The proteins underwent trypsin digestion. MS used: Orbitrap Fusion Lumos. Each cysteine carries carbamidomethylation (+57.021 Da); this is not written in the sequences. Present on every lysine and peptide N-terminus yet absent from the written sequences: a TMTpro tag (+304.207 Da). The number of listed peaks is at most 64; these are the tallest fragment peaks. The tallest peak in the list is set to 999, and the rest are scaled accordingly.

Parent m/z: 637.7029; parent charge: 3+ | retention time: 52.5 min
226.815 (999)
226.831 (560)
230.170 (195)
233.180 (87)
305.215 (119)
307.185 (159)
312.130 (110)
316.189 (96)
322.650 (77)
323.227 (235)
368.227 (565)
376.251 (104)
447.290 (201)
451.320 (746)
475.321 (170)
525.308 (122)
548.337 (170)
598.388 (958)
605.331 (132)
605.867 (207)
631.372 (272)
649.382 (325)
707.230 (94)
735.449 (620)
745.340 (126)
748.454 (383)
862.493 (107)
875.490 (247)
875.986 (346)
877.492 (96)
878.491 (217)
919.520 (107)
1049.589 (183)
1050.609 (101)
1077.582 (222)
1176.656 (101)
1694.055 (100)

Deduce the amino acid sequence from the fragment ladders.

The precursor has m/z 637.7029 and charge 3+, which gives a neutral mass of 1910.087 Da.

y ladder, starting at 19.018 for water plus a proton, read from the C-terminus:
y1 451.320: +432.302 = K(+304.21)
y2 598.388: +147.068 = F
y3 735.449: +137.061 = H
From the last y ion up to MH+: 1175.65 = a gap, not read here

From a start of one proton (1.007), the b ions read from the N-terminal end:
b1 376.251: +375.244 = A with the terminal +304.21
b2 447.290: +71.039 = A
b3 548.337: +101.047 = T
b4 649.382: +101.045 = T
b5 748.454: +99.072 = V
b6 862.493: +114.039 = N
b7 919.520: +57.027 = G
b9 1077.582: +158.062 = a gap consistent with A + S, or G + T
b10 1176.656: +99.074 = V
Spacing between the final b ion and MH+ minus water: 716.43 = a gap, not read here

Together the steps give AATTVNG<gap 158.062>VHFK, with each open stretch written as its mass.

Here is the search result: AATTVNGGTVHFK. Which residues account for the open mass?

158.062 = GT (calculated 158.069)
Total: 1910.087 Da calculated, 1910.087 Da from the precursor.

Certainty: near certain, 99%
Peaks accounted for:
  451.320 y(1)
  598.388 y(2)
  735.449 y(3)
  368.227 y(3)^2+
  525.308 y(7)^2+
  376.251 b(1)
  447.290 b(2)
  548.337 b(3)
  649.382 b(4)
  748.454 b(5)
  862.493 b(6)
  919.520 b(7)
  1077.582 b(9)
  1176.656 b(10)
  631.372 b(4)-H2O
  1049.589 a(9)
  305.215 cleaved tag